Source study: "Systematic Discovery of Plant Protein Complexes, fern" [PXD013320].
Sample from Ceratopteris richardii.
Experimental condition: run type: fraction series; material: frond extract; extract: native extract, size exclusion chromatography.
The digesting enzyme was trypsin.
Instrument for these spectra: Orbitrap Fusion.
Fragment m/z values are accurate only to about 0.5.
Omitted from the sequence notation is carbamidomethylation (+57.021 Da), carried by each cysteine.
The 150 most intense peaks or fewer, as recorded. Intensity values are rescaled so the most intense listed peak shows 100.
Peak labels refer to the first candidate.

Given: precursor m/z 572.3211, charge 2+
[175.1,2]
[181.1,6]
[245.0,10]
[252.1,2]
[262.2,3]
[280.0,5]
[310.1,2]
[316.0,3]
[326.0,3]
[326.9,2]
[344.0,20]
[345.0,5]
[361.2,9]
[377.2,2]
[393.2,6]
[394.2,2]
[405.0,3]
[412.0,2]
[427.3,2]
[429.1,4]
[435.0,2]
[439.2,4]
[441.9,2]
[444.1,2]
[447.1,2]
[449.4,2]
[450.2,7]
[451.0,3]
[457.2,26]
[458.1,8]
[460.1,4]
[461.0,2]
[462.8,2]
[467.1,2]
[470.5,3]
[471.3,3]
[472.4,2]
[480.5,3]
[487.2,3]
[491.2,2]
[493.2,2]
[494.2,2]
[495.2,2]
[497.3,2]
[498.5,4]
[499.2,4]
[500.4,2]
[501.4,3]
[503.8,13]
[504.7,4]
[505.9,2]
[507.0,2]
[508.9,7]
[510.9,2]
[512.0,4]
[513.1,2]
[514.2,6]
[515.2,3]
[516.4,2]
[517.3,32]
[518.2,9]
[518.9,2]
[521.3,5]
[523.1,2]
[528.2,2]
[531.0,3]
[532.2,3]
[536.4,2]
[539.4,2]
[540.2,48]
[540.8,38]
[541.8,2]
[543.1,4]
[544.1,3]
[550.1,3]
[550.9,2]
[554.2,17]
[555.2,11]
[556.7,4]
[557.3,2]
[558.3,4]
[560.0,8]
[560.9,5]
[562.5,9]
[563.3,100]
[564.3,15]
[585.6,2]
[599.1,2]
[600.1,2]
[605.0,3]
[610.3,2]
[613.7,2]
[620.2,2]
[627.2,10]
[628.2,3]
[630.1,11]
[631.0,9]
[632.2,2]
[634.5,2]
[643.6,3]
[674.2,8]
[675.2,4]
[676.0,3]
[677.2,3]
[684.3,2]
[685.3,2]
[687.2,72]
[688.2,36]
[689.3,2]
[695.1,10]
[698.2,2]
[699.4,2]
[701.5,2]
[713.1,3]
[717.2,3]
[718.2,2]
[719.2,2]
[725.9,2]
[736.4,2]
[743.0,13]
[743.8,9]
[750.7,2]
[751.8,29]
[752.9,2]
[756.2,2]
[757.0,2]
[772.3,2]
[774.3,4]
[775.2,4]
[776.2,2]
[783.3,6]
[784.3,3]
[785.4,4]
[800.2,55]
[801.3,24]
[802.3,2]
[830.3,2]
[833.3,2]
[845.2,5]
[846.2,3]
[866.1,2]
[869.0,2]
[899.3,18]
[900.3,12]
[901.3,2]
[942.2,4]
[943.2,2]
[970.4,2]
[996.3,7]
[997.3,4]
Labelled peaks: 245.0 is b2+ | 326.0 is b3-H2O+ | 344.0 is b3+ | 361.2 is y2+ | 439.2 is b4-H2O+ | 457.2 is b4+ | 458.1 is b4+ iso1 | 460.1 is y3+ | 461.0 is y3+ iso1 | 514.2 is b5+ | 517.3 is y4+ | 518.2 is y4+ iso1 | 563.3 is prec-H2O++ | 627.2 is b6+ | 628.2 is b6+ iso1 | 630.1 is y5+ | 687.2 is y6+ | 688.2 is y6+ iso1 | 800.2 is y7+ | 801.3 is y7+ iso1 | 899.3 is y8+ | 900.3 is y8+ iso1
ID: M[Oxidation]PVLGLGVWR
Confidence: 99%
Mods: oxidation on M1
Calculated mass: 1142.6270 Da
Share of listed intensity explained: 46%
Backbone bonds with an ion: 7 of 9
Observed mass: 1142.628 Da
Order not fixed by the main ion series: M1-P2, W9-R10